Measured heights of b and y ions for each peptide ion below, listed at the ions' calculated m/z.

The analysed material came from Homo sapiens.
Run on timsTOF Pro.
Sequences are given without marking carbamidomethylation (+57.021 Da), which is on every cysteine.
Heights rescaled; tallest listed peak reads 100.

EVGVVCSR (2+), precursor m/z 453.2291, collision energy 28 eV
385.208	13	b4
422.182	13	y3
521.250	58	y4
620.318	8	y5
677.340	100	y6
776.408	8	y7

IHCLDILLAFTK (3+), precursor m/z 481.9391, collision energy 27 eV
251.150	51	b2
395.229	42	y3
411.181	79	b3
466.266	100	y4
524.265	39	b4
579.350	51	y5
639.292	78	b5
692.434	27	y6
752.376	39	b6
865.460	46	b7

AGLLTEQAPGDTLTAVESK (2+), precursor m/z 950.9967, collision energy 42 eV
456.282	57	b5
533.293	51	y5
585.324	45	b6
634.341	55	y6
713.383	30	b7
747.425	45	y7
784.420	59	b8
848.472	51	y8
881.473	24	b9
1117.573	100	y11
1188.611	41	y12
1316.669	50	y13
1445.712	12	y14

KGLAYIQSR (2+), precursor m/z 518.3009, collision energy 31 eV
390.210	19	y3
503.294	100	y4
533.308	48	b5
666.357	29	y5
737.394	87	y6
850.478	28	y7
907.500	84	y8

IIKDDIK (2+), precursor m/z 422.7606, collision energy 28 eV
375.224	41	y3
490.251	55	y4
585.324	46	b5
618.346	100	y5
731.430	56	y6

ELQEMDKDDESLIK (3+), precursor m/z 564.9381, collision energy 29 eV
260.197	39	y2
460.313	29	y4
474.256	74	y8++
531.769	49	y9++
589.356	40	y5
597.290	100	y10++
661.811	80	y11++
704.383	27	y6
717.309	59	b12++
725.840	39	y12++
746.303	5	b6
782.382	49	y13++
819.409	38	y7
947.504	21	y8
989.424	43	b8
1062.531	19	y9
1193.572	23	y10

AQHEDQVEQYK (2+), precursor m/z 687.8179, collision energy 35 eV
310.176	35	y2
337.162	71	b3
438.235	41	y3
466.204	68	b4
567.277	89	y4
581.231	40	b5
666.346	35	y5
709.290	42	b6
794.404	24	y6
808.358	73	b7
909.431	62	y7
937.401	100	b8
1038.474	57	y8
1065.460	42	b9
1175.533	40	y9
1228.523	25	b10

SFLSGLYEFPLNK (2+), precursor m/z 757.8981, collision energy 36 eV
235.108	85	b2
348.192	49	b3
374.240	78	y3
435.224	86	b4
471.293	100	y4
605.329	39	b6
618.361	64	y5
747.404	32	y6
910.467	25	y7
1044.504	34	b9
1080.572	63	y9
1167.604	45	y10

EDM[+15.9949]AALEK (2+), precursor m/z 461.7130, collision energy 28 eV
276.155	29	y2
389.239	29	y3
392.112	25	b3
460.277	56	y4
463.149	27	b4
531.314	100	y5
534.186	27	b5
647.271	29	b6
678.349	58	y6
793.376	41	y7